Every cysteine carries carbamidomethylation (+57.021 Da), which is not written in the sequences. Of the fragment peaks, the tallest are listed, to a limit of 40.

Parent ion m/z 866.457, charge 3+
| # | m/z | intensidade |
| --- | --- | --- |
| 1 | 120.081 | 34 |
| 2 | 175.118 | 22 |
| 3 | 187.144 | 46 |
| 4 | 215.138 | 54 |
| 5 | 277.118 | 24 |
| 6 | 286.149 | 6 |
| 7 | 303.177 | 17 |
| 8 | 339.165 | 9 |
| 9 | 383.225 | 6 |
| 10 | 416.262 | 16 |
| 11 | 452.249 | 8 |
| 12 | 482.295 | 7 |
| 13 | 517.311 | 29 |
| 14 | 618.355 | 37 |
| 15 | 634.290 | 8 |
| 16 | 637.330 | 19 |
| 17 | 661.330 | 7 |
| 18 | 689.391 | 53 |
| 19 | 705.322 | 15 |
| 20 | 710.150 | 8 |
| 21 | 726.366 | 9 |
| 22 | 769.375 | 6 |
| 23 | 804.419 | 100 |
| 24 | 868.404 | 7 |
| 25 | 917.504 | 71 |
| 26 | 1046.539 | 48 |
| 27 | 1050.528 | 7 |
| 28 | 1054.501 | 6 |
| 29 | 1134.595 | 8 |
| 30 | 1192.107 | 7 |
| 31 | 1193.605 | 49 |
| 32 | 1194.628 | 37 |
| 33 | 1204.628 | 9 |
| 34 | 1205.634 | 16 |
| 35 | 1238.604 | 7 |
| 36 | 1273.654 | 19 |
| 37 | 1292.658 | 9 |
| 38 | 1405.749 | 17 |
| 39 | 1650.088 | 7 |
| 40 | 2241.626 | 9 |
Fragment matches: y1 +R = 175.118 | y2 +Q = 303.177 | y3 +L = 416.262 | y4 +T = 517.311 | y5 +T = 618.355 | y6 +A = 689.391 | y7 +D = 804.419 | y8 +L = 917.504 | y9 +E = 1046.539 | y10 +F = 1193.605 | y22++ = 1192.107 | b2 +TL = 215.138 | b12 = 1204.628 | y2-NH3 = 286.149 | b4-H2O = 383.225 | b5-H2O = 482.295 | b13-H2O = 1273.654 | b13-H2O++ = 637.330 | a2 = 187.144 | internal FE = 277.118 | internal PHGNDI = 634.290 | Imm-F = 120.081
Candidate peptides:
- TLVSVPHGNDIASLFELDATTLQR 99%
Modifications: none
Elemental formula: C114H185N31O38
Monoisotopic mass: 2596.3497 Da
Share of listed intensity explained: 78%
Bonds covered: 12 of 23
Species: Homo sapiens
Order not shown by the fragments: T1-L2, V3-A12, S13-L14

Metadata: Organism of origin: Homo sapiens. Peptide fragmentation: HCD.